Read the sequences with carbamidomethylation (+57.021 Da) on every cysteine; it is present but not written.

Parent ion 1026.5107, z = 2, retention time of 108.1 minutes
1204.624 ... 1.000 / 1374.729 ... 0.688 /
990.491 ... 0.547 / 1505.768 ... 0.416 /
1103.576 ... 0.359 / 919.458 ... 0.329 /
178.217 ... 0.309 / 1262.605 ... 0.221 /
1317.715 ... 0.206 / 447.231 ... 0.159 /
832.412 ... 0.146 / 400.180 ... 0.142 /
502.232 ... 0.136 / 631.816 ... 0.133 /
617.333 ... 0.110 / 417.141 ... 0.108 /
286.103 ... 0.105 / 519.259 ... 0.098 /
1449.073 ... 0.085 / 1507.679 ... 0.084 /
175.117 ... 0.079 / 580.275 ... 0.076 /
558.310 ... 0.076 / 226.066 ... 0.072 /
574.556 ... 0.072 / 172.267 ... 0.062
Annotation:
175.12: y1 +R
447.23: y4 +SNA
617.33: y6 +AV
832.41: y8 +SQ
919.46: y9 +S
990.49: y10 +A
1103.58: y11 +L
1204.62: y12 +T
1317.72: y13 +I
1374.73: y14 +G
1505.77: y15 +M
400.18: b4
Likeliest peptide: LGNDFMGITLASSQAVSNAR
Estimated confidence: 99%
Molecular formula: C86H142N26O30S
Theoretical neutral mass: 2051.0106 Da
Error: -1.8 ppm
Matched intensity: 72%
Backbone bonds with an ion: 12 of 19
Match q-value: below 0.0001
Protein match: Glyoxalase domain-containing protein 4 (GLOD4, Q9HC38)
Residues: 97-116
Taxon: Homo sapiens
Neutral mass: 2051.007 Da

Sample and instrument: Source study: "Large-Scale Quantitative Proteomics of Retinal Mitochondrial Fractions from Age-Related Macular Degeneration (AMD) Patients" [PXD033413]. The sample was sourced from Homo sapiens. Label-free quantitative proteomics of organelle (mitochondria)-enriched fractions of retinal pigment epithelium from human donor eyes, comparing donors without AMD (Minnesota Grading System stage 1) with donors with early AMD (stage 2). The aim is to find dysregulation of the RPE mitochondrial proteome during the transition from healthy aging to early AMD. Conditions of this sample: material: retinal pigment epithelium, organelle-enriched fraction; clinical group: no AMD (Minnesota Grading System stage 1). Cleavage enzyme: trypsin. The instrument was Orbitrap Fusion Lumos.